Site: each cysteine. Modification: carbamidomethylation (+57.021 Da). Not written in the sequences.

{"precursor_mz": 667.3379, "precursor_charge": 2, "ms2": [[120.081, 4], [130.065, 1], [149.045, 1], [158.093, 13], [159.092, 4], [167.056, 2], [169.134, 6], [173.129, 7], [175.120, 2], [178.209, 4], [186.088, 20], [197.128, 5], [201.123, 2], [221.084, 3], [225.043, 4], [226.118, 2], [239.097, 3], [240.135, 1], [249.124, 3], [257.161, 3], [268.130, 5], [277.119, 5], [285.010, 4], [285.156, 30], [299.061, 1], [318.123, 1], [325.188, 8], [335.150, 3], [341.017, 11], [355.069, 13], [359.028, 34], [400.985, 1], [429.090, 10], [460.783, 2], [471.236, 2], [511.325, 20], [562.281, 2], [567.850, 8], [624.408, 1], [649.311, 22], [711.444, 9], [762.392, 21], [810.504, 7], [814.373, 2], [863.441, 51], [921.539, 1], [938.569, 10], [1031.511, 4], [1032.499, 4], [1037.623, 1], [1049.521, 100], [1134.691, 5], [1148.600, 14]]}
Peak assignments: a2 158.093 | W immonium 159.092 | int LS-CO 173.129 | y1 175.120 | b2 186.088 | int LS 201.123 | a3 257.161 | b3-NH3 268.130 | b3 285.156 | y2-NH3 318.123 | y2 335.150 | b4 471.236 | y4 562.281 | y5 649.311 | y6 762.392 | y7 863.441 | y8-H2O 1031.511 | y8-NH3 1032.499 | y8 1049.521
Suggested sequence: NAVWTLSNLCR (99%)
PTMs: only the fixed ones
Chemical formula: C57H92N18O17S
Calculated monoisotopic mass: 1332.6609 Da
Precursor error: +0.3 ppm
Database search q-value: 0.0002
Neutral mass: 1332.661 Da
Order not fixed by the main ion series: N1-A2, N8-L9

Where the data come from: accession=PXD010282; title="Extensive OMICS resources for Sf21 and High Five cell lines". The study's record names Spodoptera frugiperda and Trichoplusia ni. Conditions of this sample: strain: High Five; material: cells; extract: tryptic peptides, high pH reversed-phase prefractionated; method: MaxQuant Andromeda peak list, HCD FTMS. The digestion used trypsin. Fragment m/z values are singly charged equivalents where a charge could be assigned, and as recorded otherwise.